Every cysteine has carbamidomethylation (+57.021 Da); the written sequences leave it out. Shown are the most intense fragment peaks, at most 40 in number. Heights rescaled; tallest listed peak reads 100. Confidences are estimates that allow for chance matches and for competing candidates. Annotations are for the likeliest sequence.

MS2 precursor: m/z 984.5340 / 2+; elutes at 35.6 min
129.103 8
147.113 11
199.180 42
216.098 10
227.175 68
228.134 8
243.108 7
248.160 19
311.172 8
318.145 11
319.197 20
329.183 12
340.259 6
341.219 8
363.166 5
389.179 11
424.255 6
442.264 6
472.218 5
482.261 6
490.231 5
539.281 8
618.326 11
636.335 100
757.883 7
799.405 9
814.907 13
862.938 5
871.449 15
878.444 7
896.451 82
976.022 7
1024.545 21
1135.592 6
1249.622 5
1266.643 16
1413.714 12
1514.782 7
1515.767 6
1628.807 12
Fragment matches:
y1+ +K: 147.113
y2+ +T: 248.160
y3+ +A: 319.197
y4+ +Y: 482.261
y5+ +G: 539.281
y6+ +P: 636.335
y7+ +Y: 799.405
y8+ +P: 896.451
y9+ +K: 1024.545
y11+ +NQ: 1266.643
y12+ +F: 1413.714
y13++ +T: 757.883
y14+ +N: 1628.807
y14++: 814.907
y15++ +I: 871.449
b2+ +IL: 227.175
b3+ +I: 340.259
y1-H2O+: 129.103
y6-H2O+: 618.326
y8-H2O+: 878.444
y11-NH3+: 1249.622
y15-NH3++: 862.938
a2+: 199.180
prec-NH3++: 976.022
internal NT: 216.098
internal IN: 228.134
internal NQ: 243.108
internal INT-H2O: 311.172
internal YPG: 318.145
internal INT: 329.183
internal LIN: 341.219
internal NTF: 363.166
internal PGYA: 389.179
internal LINT: 442.264
internal PGYAT: 490.231
First choice: ILINTFNQKPYPGYATK (99%)
Modified residues: none
Molecular formula: C93H142N22O25
Theoretical neutral mass: 1967.0516 Da
Explained intensity: 95%
Cleavages seen: 14 of 16
Neutral mass: 1967.053 Da

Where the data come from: The sample: run type: standard. Fragmentation was carried out by HCD. The sample consists of synthetic peptides.